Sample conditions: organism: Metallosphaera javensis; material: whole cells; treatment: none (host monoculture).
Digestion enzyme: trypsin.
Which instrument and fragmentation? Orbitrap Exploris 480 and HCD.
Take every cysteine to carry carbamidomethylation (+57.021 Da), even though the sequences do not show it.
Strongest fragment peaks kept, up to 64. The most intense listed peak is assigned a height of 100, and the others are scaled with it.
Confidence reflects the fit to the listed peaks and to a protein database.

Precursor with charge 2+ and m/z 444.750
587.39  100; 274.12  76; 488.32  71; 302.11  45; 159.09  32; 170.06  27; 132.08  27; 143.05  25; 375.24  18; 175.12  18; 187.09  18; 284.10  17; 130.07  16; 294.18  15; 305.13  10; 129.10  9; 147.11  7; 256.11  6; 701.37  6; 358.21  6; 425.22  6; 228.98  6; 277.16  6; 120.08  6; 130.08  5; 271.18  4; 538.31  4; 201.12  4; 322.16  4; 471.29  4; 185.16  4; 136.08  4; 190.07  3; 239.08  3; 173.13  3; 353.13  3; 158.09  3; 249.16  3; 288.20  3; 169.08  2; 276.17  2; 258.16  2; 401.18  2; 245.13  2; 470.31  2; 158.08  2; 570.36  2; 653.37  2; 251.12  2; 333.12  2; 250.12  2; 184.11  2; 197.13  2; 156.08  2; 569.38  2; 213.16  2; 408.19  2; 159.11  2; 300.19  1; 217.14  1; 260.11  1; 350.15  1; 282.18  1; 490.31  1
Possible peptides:
1. DWVLSLR [99%]
Mods: none; Share of listed intensity explained: 63%; Backbone bonds with an ion: 5 of 6; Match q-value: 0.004; Stretches of unproven order: D1-W2
Ion assignments: y1 at 175.12 | y2 at 288.20 | y3 at 375.24 | y4 at 488.32 | y5 at 587.39 | b2 at 302.11 | b3 at 401.18 | y1-NH3 at 158.09 | y2-NH3 at 271.18 | y3-NH3 at 358.21 | y4-H2O at 470.31 | y4-NH3 at 471.29 | y5-H2O at 569.38 | y5-NH3 at 570.36 | b2-H2O at 284.10 | a2 at 274.12 | int(LS-CO) at 173.13 | int(VL-CO) at 185.16 | int(LS) at 201.12 | int(VL) at 213.16 | int(VLS-H2O) at 282.18 | int(VLS) at 300.19 | Imm-W at 159.09